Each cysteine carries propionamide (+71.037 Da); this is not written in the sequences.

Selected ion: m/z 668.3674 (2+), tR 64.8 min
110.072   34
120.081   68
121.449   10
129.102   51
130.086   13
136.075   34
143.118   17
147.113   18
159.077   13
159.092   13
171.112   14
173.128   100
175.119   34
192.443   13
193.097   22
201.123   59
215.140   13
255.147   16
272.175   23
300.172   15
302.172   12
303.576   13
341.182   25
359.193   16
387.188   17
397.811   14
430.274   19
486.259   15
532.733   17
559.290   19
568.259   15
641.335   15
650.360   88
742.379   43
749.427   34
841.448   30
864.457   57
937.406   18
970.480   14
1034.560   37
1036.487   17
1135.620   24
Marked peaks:
ion	m/z
immonium Y	136.075
GL-28 internal	143.118
TG internal	159.077
GL internal	171.112
a2	173.128
y1	175.119
b2	201.123
LT internal	215.140
b3	302.172
b4-18	341.182
b4	359.193
TGLD internal	387.188
y4	430.274
y6	650.360
y7	749.427
y8	864.457
y10	1034.560
y11	1135.620
Candidate: SLTGLDVGYAIAR
Match confidence: very strong
Mods: none; Theoretical neutral mass: 1334.7194 Da; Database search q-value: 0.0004; Precursor neutral mass: 1334.720 Da; Order not shown by the fragments: S1-L2, G8-Y9, A10-A12

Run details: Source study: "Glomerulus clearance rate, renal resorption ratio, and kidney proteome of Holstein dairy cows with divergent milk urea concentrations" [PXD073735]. Species of origin: Bos taurus. Recorded for this sample: strain: German Holstein; material: kidney cortex and medulla; medium: total mixed ration, 15% crude protein. Cleaved with trypsin. Data were collected on Q Exactive HF.